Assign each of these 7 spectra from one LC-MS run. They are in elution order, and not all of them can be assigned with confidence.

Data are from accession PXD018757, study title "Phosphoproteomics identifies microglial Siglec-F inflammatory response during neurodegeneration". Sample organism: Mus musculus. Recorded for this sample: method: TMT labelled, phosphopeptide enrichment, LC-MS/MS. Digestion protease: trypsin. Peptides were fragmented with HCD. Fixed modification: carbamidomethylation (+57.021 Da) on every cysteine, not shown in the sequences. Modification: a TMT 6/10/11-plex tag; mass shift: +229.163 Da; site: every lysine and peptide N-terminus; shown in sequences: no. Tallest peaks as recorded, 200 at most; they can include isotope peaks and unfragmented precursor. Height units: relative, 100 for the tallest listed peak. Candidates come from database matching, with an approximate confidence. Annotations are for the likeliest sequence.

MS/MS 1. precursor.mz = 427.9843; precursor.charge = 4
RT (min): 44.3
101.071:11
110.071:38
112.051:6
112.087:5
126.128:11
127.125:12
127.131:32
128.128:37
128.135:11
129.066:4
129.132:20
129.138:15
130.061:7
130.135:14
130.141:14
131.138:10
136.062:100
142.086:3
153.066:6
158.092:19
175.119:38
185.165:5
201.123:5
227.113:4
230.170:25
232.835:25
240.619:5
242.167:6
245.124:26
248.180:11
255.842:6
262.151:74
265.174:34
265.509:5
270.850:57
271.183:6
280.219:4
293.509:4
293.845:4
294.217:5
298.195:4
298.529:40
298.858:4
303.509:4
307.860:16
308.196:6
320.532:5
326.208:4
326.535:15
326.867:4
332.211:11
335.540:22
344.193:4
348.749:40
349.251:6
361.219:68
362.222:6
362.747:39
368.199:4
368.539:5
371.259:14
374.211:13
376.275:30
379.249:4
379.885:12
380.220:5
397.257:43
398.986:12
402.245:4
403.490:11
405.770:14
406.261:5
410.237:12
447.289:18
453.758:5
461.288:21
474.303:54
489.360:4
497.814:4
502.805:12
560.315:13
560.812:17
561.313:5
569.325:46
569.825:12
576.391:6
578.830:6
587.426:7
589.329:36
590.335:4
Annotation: imm Q at 101.071, imm H at 110.071, imm R-NH3 at 112.087, tag reporter at 126.128, tag reporter at 127.125, tag reporter at 127.131, tag reporter at 128.128, tag reporter at 128.135, tag reporter at 129.132, tag reporter at 129.138, tag reporter at 130.135, tag reporter at 130.141, tag reporter at 131.138, y1-NH3 at 158.092, y1 at 175.119, whole tag at 230.170, b2^3+ at 242.167, y2-NH3 at 245.124, y2 at 262.151, b1^2+ at 294.217, y3-NH3 at 344.193, y3 at 361.219, y3 M+1 at 362.222, b2^2+ at 362.747, b3-H3PO4^2+ at 397.257, parent-H3PO4^4+ at 403.490, b4-H3PO4^2+ at 461.288, y4 at 474.303, b6-H3PO4^2+ at 569.325, b6-H3PO4^2+ M+1 at 569.825, b1 at 587.426, y5 at 589.329, y5 M+1 at 590.335
Putative IDs:
* KHS[Phospho]QTDLVSR, probability 85%
* KHSQT[Phospho]DLVSR, probability 10%

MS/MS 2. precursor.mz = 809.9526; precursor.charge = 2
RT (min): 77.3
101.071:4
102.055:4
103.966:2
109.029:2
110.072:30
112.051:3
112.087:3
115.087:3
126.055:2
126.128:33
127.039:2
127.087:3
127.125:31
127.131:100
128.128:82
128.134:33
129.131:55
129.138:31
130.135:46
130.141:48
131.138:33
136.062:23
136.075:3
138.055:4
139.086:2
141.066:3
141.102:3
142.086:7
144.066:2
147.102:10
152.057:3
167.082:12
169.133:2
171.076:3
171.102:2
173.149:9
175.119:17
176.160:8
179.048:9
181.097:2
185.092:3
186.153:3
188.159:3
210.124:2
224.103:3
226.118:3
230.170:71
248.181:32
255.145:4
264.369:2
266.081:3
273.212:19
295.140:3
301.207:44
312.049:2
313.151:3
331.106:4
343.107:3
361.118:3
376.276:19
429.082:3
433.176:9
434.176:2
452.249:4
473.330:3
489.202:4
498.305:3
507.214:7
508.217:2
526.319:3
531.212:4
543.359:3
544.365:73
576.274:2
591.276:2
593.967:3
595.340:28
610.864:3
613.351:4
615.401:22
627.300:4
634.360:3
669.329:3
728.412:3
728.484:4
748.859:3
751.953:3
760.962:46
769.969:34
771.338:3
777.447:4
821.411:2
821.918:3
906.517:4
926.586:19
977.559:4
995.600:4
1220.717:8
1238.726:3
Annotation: imm Q at 101.071, tag reporter at 126.128, tag reporter at 127.125, tag reporter at 127.131, tag reporter at 128.128, tag reporter at 128.134, tag reporter at 129.131, tag reporter at 129.138, tag reporter at 130.135, tag reporter at 130.141, tag reporter at 131.138, int PQ at 226.118, whole tag at 230.170, a1 at 273.212, b1 at 301.207, y1 at 376.276, y8-H3PO4^2+ at 498.305, b3 at 526.319, y3 at 544.365, b4-H3PO4 at 595.340, y10-H3PO4^2+ at 610.864, y4 at 615.401, y5 at 728.484, parent-H3PO4^2+ at 760.962, b7-H3PO4 at 906.517, y7 at 926.586, b8-H3PO4 at 977.559, y8-H3PO4 at 995.600, y10-H3PO4 at 1220.717
Putative IDs:
* APQS[Phospho]PTLAPAK, probability 98%

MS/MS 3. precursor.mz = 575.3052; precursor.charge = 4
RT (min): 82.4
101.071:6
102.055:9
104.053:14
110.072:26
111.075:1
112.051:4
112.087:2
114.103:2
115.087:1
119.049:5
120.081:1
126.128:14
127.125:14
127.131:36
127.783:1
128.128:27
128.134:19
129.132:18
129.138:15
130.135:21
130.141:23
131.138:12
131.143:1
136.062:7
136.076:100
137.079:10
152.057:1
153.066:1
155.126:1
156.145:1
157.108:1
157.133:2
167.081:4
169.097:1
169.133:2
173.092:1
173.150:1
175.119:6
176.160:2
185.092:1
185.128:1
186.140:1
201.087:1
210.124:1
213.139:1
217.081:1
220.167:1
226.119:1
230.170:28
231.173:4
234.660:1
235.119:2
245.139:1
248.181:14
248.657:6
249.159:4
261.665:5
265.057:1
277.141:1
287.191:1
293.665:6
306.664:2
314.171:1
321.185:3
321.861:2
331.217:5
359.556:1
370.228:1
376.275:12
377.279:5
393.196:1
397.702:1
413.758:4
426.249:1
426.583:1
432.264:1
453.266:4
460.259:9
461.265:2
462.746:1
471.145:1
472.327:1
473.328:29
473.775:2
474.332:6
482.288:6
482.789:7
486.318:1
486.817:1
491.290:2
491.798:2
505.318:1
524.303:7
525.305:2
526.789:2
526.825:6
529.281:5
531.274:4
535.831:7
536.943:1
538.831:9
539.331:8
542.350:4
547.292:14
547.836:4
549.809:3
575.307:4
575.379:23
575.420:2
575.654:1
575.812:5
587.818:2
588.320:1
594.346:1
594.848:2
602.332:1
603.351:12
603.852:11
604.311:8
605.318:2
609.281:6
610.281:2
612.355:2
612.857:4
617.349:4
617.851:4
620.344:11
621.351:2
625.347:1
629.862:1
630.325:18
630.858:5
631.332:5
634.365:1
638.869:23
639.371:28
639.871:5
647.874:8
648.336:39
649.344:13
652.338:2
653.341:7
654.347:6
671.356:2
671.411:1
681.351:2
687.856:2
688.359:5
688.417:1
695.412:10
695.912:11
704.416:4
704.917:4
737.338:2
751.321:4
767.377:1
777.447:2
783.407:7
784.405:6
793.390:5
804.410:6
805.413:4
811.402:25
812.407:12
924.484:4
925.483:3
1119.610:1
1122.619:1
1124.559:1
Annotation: imm Q at 101.071, imm E at 102.055, imm H at 110.072, imm H M+1 at 111.075, imm R-NH3 at 112.087, tag reporter at 126.128, tag reporter at 127.125, tag reporter at 127.131, tag reporter at 128.128, tag reporter at 128.134, tag reporter at 129.132, tag reporter at 129.138, tag reporter at 130.135, tag reporter at 130.141, tag reporter at 131.138, tag reporter at 131.143, imm Y at 136.076, imm Y M+1 at 137.079, int LA-CO at 157.133, int AE-CO at 173.092, int LA at 185.128, int AE at 201.087, int ES at 217.081, whole tag at 230.170, whole tag M+1 at 231.173, int S[Phospho]P at 265.057, int LAE at 314.171, b1 at 331.217, y1 at 376.275, y1 M+1 at 377.279, y5-H3PO4^2+ at 413.758, a2 at 432.264, b2 at 460.259, b2 M+1 at 461.265, y5^2+ at 462.746, y2 at 473.328, y2 M+1 at 474.332, y6-H3PO4^2+ at 482.288, y6-H3PO4^2+ M+1 at 482.789, b3-H2O at 529.281, y6^2+ at 531.274, y7-H3PO4^2+ at 538.831, y7-H3PO4^2+ M+1 at 539.331, y3-H3PO4 at 542.350, b3 at 547.292, y7^2+ at 587.818, y7^2+ M+1 at 588.320, y8-H3PO4^2+ at 603.351, y8-H3PO4^2+ M+1 at 603.852, a4 at 620.344, a4 M+1 at 621.351, b4-H2O at 630.325, b4-H2O M+1 at 631.332, y9-H3PO4^2+ at 638.869, y9-H3PO4^2+ M+1 at 639.371, y9-H3PO4^2+ M+2 at 639.871, b4 at 648.336, b4 M+1 at 649.344, y8^2+ at 652.338, b10^2+ at 687.856, y10-H3PO4^2+ at 695.412, y10-H3PO4^2+ M+1 at 695.912, a5 at 783.407, a5 M+1 at 784.405, b5-H2O at 793.390, b5 at 811.402, b5 M+1 at 812.407, b6 at 924.484, b6 M+1 at 925.483, b8 at 1124.559
Putative IDs:
* TESTYLAEIHRQS[Phospho]PK, probability 99%

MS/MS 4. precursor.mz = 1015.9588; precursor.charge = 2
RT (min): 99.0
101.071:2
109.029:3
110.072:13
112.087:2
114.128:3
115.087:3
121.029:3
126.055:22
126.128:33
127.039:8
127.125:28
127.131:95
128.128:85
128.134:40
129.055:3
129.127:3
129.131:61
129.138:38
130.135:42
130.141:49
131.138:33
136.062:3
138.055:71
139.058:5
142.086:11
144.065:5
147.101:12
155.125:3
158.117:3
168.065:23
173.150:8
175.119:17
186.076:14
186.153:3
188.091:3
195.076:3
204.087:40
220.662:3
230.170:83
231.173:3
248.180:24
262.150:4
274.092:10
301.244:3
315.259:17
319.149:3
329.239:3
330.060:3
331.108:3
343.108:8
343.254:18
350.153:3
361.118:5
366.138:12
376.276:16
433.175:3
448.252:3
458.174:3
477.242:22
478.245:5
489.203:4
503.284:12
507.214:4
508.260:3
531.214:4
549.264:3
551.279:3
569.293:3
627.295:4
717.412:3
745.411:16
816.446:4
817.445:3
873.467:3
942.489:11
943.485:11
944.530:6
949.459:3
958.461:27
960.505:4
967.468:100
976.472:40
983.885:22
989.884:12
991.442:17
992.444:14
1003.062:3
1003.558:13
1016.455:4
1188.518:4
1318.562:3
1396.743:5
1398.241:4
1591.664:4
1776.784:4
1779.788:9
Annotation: imm Q at 101.071, imm R-NH3 at 112.087, tag reporter at 126.128, tag reporter at 127.125, tag reporter at 127.131, tag reporter at 128.128, tag reporter at 128.134, tag reporter at 129.127, tag reporter at 129.131, tag reporter at 129.138, tag reporter at 130.135, tag reporter at 130.141, tag reporter at 131.138, y1 at 175.119, whole tag at 230.170, whole tag M+1 at 231.173, y2 at 262.150, a1 at 315.259, b1 at 343.254, y4 at 477.242, y4 M+1 at 478.245, b2 at 503.284, a4 at 717.412, b4 at 745.411, b5 at 816.446, b5 M+1 at 817.445, b6 at 873.467, b7-H3PO4 at 942.489, b7-H3PO4 M+1 at 943.485, y10 at 991.442, y10 M+1 at 992.444, y13-H3PO4 at 1188.518
Putative IDs:
* ICLEAGS[Phospho]PTGSGDQSSR, probability 95%

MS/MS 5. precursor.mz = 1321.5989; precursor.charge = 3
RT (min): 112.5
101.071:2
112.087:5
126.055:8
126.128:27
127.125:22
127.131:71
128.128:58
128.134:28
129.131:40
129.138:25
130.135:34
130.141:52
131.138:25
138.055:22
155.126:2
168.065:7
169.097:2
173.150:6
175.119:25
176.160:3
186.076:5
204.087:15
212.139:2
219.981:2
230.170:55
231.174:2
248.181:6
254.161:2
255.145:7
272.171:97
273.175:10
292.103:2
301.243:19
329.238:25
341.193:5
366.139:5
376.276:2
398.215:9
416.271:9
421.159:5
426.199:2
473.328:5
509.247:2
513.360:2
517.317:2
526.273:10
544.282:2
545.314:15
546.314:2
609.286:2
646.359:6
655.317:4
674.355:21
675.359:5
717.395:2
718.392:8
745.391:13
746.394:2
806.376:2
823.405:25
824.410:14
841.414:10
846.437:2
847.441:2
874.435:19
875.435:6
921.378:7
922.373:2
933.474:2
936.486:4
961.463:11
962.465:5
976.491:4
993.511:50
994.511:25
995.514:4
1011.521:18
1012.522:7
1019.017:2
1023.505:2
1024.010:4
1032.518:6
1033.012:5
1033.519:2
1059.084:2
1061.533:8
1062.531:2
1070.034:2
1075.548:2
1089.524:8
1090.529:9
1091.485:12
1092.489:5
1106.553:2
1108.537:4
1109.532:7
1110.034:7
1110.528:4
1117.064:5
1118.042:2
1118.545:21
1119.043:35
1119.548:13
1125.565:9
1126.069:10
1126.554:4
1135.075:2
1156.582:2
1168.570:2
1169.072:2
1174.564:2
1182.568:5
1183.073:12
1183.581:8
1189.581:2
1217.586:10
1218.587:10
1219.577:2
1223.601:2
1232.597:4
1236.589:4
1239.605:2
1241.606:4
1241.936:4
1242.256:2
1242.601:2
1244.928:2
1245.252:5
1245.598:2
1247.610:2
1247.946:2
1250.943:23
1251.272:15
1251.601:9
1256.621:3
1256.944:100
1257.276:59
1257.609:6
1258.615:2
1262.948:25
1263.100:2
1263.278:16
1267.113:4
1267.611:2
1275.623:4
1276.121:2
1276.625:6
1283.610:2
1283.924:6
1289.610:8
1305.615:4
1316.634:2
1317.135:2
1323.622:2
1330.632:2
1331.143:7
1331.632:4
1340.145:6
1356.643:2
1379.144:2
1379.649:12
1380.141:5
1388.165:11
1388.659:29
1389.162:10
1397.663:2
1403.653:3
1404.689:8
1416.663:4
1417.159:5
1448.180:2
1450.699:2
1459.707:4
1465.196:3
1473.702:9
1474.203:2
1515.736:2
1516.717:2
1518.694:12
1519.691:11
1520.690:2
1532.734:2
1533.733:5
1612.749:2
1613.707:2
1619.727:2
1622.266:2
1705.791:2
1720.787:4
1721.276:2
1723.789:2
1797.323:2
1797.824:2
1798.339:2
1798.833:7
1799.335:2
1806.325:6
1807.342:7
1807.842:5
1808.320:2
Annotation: imm Q at 101.071, imm R-NH3 at 112.087, tag reporter at 126.128, tag reporter at 127.125, tag reporter at 127.131, tag reporter at 128.128, tag reporter at 128.134, tag reporter at 129.131, tag reporter at 129.138, tag reporter at 130.135, tag reporter at 130.141, tag reporter at 131.138, int PA at 169.097, y1 at 175.119, whole tag at 230.170, whole tag M+1 at 231.174, y2-H2O at 254.161, y2-NH3 at 255.145, y2 at 272.171, y2 M+1 at 273.175, a1 at 301.243, b1 at 329.238, y3-H3PO4 at 341.193, y4-H3PO4 at 398.215, b2 at 416.271, y3-H2O at 421.159, int PAEQ at 426.199, a3 at 517.317, y5-H3PO4 at 526.273, b3 at 545.314, b3 M+1 at 546.314, a4 at 646.359, y6-H3PO4 at 655.317, b4 at 674.355, b4 M+1 at 675.359, a5 at 717.395, b5 at 745.391, b5 M+1 at 746.394, y8-H3PO4 at 823.405, y8-H3PO4 M+1 at 824.410, a6 at 846.437, a6 M+1 at 847.441, b6 at 874.435, b6 M+1 at 875.435, y8 at 921.378, y8 M+1 at 922.373, a7 at 933.474, y9-H3PO4 at 936.486, b7 at 961.463, b7 M+1 at 962.465, y10-H3PO4 at 993.511, y10-H3PO4 M+1 at 994.511, y10-H3PO4 M+2 at 995.514, b14-H2O^2+ at 1023.505, b14-NH3^2+ at 1024.010, b14^2+ at 1032.518, b14^2+ M+1 at 1033.012, b14^2+ M+2 at 1033.519, a8 at 1061.533, a8 M+1 at 1062.531, b8 at 1089.524, b8 M+1 at 1090.529, y10 at 1091.485, y10 M+1 at 1092.489, b16-H2O^2+ at 1109.532, b16-H2O^2+ M+1 at 1110.034, b16-H2O^2+ M+2 at 1110.528, b16^2+ at 1118.545, b16^2+ M+1 at 1119.043, b16^2+ M+2 at 1119.548, b17^2+ at 1182.568, b17^2+ M+1 at 1183.073, b17^2+ M+2 at 1183.581, a9 at 1189.581, b9 at 1217.586, b9 M+1 at 1218.587, b18-NH3^2+ at 1223.601, b20-H3PO4^2+ at 1330.632, y23-H3PO4^2+ at 1388.659, y23-H3PO4^2+ M+1 at 1389.162, b10 at 1403.653, b11 at 1518.694, b11 M+1 at 1519.691, b11 M+2 at 1520.690, b12 at 1619.727, b29-H3PO4^2+ at 1797.323, b29-H3PO4^2+ M+1 at 1797.824, b29-H3PO4^2+ M+2 at 1798.339, b29-H3PO4^2+ M+3 at 1798.833
Putative IDs:
* VSEEAESQQWDTSKGDQVS[Phospho]QNGLPAEQGS[Phospho]PR, probability 98%

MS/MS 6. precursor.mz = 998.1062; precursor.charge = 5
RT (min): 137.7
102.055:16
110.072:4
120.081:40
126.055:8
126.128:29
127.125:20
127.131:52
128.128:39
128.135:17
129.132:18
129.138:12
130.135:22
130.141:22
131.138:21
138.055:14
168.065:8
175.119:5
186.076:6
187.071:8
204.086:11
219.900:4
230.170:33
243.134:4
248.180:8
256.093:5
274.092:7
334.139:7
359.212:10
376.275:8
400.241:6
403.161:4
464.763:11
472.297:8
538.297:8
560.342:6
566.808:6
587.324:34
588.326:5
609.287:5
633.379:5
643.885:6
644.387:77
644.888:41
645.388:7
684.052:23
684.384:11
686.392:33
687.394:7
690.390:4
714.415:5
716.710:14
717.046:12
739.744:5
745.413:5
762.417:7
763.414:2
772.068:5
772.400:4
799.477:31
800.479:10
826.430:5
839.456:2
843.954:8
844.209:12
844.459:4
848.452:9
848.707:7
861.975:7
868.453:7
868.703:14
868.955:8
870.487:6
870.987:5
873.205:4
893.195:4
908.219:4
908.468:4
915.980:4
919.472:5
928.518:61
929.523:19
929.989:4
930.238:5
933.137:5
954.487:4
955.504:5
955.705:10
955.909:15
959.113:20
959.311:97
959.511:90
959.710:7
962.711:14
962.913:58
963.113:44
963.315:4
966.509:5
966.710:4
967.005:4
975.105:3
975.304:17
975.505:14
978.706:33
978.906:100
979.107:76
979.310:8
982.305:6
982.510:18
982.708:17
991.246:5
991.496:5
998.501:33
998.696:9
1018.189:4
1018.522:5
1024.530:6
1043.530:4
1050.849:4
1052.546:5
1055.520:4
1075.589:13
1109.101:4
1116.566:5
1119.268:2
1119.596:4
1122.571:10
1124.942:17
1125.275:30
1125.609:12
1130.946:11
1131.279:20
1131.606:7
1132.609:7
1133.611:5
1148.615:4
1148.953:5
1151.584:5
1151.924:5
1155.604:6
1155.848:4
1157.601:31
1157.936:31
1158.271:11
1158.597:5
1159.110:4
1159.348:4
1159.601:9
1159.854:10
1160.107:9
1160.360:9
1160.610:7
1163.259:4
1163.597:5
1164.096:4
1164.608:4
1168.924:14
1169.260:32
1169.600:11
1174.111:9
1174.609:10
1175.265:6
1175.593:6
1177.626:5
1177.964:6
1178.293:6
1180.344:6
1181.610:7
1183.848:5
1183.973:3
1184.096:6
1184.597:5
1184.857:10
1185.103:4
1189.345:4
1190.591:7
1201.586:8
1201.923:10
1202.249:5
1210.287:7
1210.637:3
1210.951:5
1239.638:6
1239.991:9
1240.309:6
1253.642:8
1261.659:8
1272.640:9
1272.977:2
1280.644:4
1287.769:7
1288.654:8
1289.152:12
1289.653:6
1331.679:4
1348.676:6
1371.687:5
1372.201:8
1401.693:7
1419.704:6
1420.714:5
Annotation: imm E at 102.055, imm F at 120.081, tag reporter at 126.128, tag reporter at 127.125, tag reporter at 127.131, tag reporter at 128.128, tag reporter at 128.135, tag reporter at 129.132, tag reporter at 129.138, tag reporter at 130.135, tag reporter at 130.141, tag reporter at 131.138, whole tag at 230.170, int EFG at 334.139, b1 at 359.212, y1 at 376.275, b2 at 472.297, y5^2+ at 560.342, b3 at 587.324, b3 M+1 at 588.326, y3 at 633.379, y7^2+ at 644.387, y7^2+ M+1 at 644.888, y7^2+ M+2 at 645.388, b4 at 686.392, b4 M+1 at 687.394, y9-H3PO4^2+ at 714.415, y15^3+ at 716.710, y15^3+ M+1 at 717.046, y4 at 762.417, y4 M+1 at 763.414, b5 at 799.477, b5 M+1 at 800.479, y12-H3PO4^2+ at 870.487, y12-H3PO4^2+ M+1 at 870.987, y12^2+ at 919.472, b6 at 928.518, b6 M+1 at 929.523, b7 at 1075.589, b9 at 1261.659, y7 at 1287.769, b10 at 1348.676
Putative IDs:
* EIDVLEFGESAPAASKENSAAPS[Phospho]PGRPQSAS[Phospho]PAKEEQK, probability 80%
* EIDVLEFGESAPAASKENSAAPS[Phospho]PGRPQS[Phospho]ASPAKEEQK, probability 5%
* other, probability 15%

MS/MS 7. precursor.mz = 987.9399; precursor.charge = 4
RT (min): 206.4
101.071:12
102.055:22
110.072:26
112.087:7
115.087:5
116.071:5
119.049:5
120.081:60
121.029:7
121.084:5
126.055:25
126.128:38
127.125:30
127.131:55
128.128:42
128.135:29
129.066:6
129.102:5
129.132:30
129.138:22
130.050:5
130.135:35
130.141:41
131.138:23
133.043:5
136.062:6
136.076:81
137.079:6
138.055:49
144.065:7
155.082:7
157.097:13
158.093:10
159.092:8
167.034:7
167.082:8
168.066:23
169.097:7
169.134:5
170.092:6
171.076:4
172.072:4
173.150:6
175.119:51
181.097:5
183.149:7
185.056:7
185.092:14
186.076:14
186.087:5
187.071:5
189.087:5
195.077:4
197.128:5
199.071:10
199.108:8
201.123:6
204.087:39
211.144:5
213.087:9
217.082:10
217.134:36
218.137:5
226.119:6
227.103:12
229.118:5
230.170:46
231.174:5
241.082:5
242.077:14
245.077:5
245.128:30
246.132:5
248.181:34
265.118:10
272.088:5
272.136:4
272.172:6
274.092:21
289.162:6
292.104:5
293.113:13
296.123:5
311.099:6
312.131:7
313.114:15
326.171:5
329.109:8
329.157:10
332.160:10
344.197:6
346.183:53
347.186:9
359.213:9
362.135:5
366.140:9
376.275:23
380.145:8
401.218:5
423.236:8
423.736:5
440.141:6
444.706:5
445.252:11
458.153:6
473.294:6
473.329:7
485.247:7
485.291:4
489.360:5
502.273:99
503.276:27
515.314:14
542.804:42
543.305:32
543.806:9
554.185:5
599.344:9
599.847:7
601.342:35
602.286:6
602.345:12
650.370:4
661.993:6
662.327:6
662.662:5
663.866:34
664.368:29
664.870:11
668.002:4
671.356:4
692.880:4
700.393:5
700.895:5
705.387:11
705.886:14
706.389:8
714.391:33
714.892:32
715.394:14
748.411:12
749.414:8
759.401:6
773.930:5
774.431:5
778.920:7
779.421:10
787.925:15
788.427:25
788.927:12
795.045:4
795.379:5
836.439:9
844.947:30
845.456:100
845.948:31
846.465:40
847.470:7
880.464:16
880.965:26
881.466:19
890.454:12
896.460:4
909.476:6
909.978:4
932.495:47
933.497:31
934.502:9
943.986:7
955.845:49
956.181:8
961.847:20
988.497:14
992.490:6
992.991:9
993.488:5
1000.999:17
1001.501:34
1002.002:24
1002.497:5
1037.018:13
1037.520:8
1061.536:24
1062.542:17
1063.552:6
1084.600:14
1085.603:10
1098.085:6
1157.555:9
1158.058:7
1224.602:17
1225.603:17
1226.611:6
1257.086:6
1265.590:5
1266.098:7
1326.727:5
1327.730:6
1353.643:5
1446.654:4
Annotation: int AG-CO at 101.071, imm E at 102.055, imm R-NH3 at 112.087, imm F at 120.081, imm F M+1 at 121.084, tag reporter at 126.128, tag reporter at 127.125, tag reporter at 127.131, tag reporter at 128.128, tag reporter at 128.135, int AG at 129.066, int VG-CO at 129.102, tag reporter at 129.132, tag reporter at 129.138, tag reporter at 130.135, tag reporter at 130.141, tag reporter at 131.138, imm Y at 136.076, imm Y M+1 at 137.079, int VG at 157.097, y1-NH3 at 158.093, int SP-H2O at 167.082, int GN at 172.072, y1 at 175.119, int SP at 185.092, int NA at 186.087, int DA at 187.071, int SE-CO at 189.087, int SE-H2O at 199.071, int ID-CO at 201.123, int SE at 217.082, int PF-CO at 217.134, int PF-CO M+1 at 218.137, int ID at 229.118, whole tag at 230.170, whole tag M+1 at 231.174, int PF at 245.128, int PF M+1 at 246.132, int EY-CO at 265.118, y2-NH3 at 272.136, y2 at 289.162, int EY at 293.113, y3-NH3 at 329.157, int SPF at 332.160, int PFV at 344.197, y3 at 346.183, y3 M+1 at 347.186, b1 at 359.213, int SEY-H2O at 362.135, int SEY at 380.145, int PFVG at 401.218, y8^2+ at 423.236, y8^2+ M+1 at 423.736, y4 at 445.252, y5-NH3 at 485.247, b6^2+ at 485.291, y5 at 502.273, y5 M+1 at 503.276, b2 at 515.314, b7^2+ at 542.804, b7^2+ M+1 at 543.305, b7^2+ M+2 at 543.806, b8^2+ at 599.344, b8^2+ M+1 at 599.847, y6 at 601.342, y6 M+1 at 602.345, b9^2+ at 663.866, b9^2+ M+1 at 664.368, b9^2+ M+2 at 664.870, b10-H2O^2+ at 705.387, b10-H2O^2+ M+1 at 705.886, b10-H2O^2+ M+2 at 706.389, b10^2+ at 714.391, b10^2+ M+1 at 714.892, b10^2+ M+2 at 715.394, y7 at 748.411, y7 M+1 at 749.414, b11-H2O^2+ at 778.920, b11-H2O^2+ M+1 at 779.421, b11^2+ at 787.925, b11^2+ M+1 at 788.427, b11^2+ M+2 at 788.927, b12-NH3^2+ at 836.439, b12^2+ at 844.947, y8 at 845.456, y8 M+1 at 846.465, y8 M+2 at 847.470, b13^2+ at 880.464, b13^2+ M+1 at 880.965, b13^2+ M+2 at 881.466, y9 at 932.495, y9 M+1 at 933.497, y9 M+2 at 934.502, b16-H3PO4^2+ at 1000.999, b16-H3PO4^2+ M+1 at 1001.501, b16-H3PO4^2+ M+2 at 1002.002, b16-H3PO4^2+ M+3 at 1002.497, y10 at 1061.536, y10 M+1 at 1062.542, y10 M+2 at 1063.552, b7 at 1084.600, b7 M+1 at 1085.603, y11 at 1224.602, y11 M+1 at 1225.603, y11 M+2 at 1226.611, b9 at 1326.727, b9 M+1 at 1327.730, y12 at 1353.643
Putative IDs:
* ERPPFIDLETFNAGS[Phospho]DAGS[Phospho]DSEYESPFVGVGNR, probability 45%
* ERPPFIDLETFNAGS[Phospho]DAGSDS[Phospho]EYESPFVGVGNR, probability 45%
* ERPPFIDLETFNAGSDAGS[Phospho]DS[Phospho]EYESPFVGVGNR, probability 5%